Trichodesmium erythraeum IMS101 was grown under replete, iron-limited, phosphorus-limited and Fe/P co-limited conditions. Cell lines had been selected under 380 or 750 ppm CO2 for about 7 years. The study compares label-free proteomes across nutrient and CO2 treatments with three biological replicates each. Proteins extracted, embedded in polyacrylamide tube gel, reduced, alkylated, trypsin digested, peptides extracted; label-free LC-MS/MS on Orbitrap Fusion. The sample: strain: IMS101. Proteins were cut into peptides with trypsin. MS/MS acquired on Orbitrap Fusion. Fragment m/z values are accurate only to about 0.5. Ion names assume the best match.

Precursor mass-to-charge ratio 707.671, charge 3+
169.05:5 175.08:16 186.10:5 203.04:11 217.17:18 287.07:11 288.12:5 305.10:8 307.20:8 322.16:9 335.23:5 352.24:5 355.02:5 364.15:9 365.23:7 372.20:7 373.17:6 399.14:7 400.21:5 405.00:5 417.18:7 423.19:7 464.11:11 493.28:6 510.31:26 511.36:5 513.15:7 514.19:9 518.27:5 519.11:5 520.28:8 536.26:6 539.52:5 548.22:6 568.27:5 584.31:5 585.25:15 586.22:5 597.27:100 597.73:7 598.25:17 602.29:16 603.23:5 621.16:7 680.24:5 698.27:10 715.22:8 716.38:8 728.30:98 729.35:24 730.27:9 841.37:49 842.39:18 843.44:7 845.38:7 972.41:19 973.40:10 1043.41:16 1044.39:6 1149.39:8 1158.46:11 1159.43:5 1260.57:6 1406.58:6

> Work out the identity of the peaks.
175.08,y1 +R
322.16,y2 +F
423.19,y3 +T
510.31,y4 +S
597.27,y5 +S
728.30,y6 +M
841.37,y7 +L
972.41,y8 +M
1043.41,y9 +A
1158.46,y10 +D
1406.58,y12 +FT
203.04,b2 +SD
417.18,b4 +LT
602.29,b6 +NA
715.22,b7 +I
1149.39,b11
305.10,y2-NH3
493.28,y4-NH3
399.14,b4-H2O
514.19,b5-NH3
584.31,b6-H2O
585.25,b6-NH3
698.27,b7-NH3
845.38,b8-NH3
511.36,y4 M+1
586.22,b6-NH3 M+1
603.23,b6 M+1
729.35,y6 M+1
842.39,y7 M+1
973.40,y8 M+1
1044.39,y9 M+1
1159.43,y10 M+1

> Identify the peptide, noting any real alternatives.
SDLTNAIFTDAMLMSSTFR
Confidence in the match: 99%

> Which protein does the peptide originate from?
Pentapeptide repeat (Tery_2129, Q113G1), residues 103 to 121.